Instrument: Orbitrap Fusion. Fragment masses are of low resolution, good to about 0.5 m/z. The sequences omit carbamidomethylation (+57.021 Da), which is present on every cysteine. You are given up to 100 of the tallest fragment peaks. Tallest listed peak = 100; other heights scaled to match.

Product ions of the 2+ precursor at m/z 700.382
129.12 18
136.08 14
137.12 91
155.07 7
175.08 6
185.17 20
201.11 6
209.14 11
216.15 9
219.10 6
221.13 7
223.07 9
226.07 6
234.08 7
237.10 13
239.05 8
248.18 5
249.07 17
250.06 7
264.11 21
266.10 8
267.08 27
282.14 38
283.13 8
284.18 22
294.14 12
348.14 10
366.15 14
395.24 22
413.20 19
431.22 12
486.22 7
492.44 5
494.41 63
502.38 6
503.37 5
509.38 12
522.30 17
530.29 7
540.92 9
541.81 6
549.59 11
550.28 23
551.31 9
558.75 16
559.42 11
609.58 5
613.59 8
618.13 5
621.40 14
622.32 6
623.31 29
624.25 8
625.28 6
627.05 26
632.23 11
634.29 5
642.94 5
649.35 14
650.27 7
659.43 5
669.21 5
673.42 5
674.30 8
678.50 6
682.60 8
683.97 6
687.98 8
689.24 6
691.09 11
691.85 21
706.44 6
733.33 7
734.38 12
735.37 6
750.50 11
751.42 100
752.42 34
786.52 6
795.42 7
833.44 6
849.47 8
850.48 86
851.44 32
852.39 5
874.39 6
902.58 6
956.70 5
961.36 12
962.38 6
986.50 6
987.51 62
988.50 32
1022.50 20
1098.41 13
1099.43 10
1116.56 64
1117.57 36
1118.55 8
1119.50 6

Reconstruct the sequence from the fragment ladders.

The precursor is at m/z 700.382, its charge is 2+, and its neutral mass is 1398.749 Da.

The y-ion series, read from the C-terminus, with a start of 19.018 (water plus a proton):
y? 185.17: +166.15 = an unassigned stretch
y? 282.14: +96.97 = P
y? 509.38: +227.24 = perhaps A + R, or K/Q + V, or L/I + N (order unknown)
y? 623.31: +113.93 = N
y? 751.42: +128.11 = K/Q
y? 850.48: +99.06 = V
y? 987.51: +137.03 = H
y? 1116.56: +129.05 = E
Beyond the last y ion, up to the whole peptide (MH+): 283.20 = perhaps P + W (order unknown)

b fragments, read from the N-terminus, starting with one proton (1.007):
b2 284.18: +283.17 = perhaps P + W (order unknown)
b3 413.20: +129.02 = E
b4 550.28: +137.08 = H
b5 649.35: +99.07 = V

Partial sequence: [283.17 Da]EHV(K/Q)N[227.24 Da]P[166.15 Da].

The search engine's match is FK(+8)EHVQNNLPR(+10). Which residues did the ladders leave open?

283.17 = FK(+8) (calculated 283.178)
227.24 = NL (calculated 227.127)
166.15 = R(+10) (calculated 166.109)
Whole peptide: calculated 1398.749 Da, measured 1398.749.

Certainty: 99%
Annotated peaks:
- 751.42: y6
- 850.48: y7
- 1116.56: y9
- 494.41: y8^2
- 987.51: y8
- 282.14: y2
- 1117.57: y9 iso1
- 752.42: y6 iso1
- 851.44: y7 iso1
- 988.50: y8 iso1
- 623.31: y5
- 267.08: b2-NH3
- 627.05: y10^2
- 550.28: b4
- 395.24: y3 or b3-H2O
- 284.18: b2
- 264.11: y2-H2O
- 185.17: y1
- 413.20: b3
- 522.30: a4
- 558.75: y9^2
- 649.35: b5
- 509.38: y4
- 734.38: y6-NH3
- 632.23: b5-NH3
- 551.31: b4 iso1
- 624.25: y5 iso1
- 266.10: b2-H2O
- 650.27: b5 iso1
- 874.39: b7-NH3
- 735.37: y6-NH3 iso1
- 833.44: y7-NH3